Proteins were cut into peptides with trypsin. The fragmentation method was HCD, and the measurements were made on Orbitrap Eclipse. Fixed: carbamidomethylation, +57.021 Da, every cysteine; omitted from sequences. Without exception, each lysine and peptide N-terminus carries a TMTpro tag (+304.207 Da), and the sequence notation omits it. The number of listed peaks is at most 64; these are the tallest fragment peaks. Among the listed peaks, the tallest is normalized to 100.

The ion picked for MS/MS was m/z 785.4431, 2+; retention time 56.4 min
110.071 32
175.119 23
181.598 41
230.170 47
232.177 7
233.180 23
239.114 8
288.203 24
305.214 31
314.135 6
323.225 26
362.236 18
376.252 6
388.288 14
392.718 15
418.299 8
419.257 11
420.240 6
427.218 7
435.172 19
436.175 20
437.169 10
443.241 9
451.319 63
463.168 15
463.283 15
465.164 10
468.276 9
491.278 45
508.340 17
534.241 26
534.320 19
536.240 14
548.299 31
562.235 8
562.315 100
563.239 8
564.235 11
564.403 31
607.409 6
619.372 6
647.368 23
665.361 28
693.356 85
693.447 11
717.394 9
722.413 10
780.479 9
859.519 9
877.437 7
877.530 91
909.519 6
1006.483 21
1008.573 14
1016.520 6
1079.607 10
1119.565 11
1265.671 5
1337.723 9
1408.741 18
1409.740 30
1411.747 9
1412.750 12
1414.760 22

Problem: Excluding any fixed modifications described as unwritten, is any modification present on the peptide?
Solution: None.

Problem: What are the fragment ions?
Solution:
- y(1), 451.319
- y(2), 564.403
- y(3), 693.447
- y(4), 780.479
- y(5), 877.530
- y(6), 1008.573
- y(7), 1079.607
- b(1), 362.236
- b(2), 491.278
- b(3), 562.315
- b(4), 693.356
- b(6), 877.437
- b(7), 1006.483
- b(8), 1119.565
- y(5)-H2O, 859.519
- a(2), 463.283
- a(3), 534.320
- a(4), 665.361
- internal-PSE, 314.135
- internal-PSEL, 427.218
- tag ion, 305.214

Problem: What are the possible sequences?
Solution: GEAMPSELK, probability 99%

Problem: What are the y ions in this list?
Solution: y1, y2, y3, y4, y5, y6 and y7.

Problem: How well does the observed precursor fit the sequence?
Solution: m/z (calc) = 785.4437; error = -0.8 ppm.

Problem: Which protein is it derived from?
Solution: Glyoxylate reductase/hydroxypyruvate reductase (Grhpr, Q91Z53), residues 319 to 327.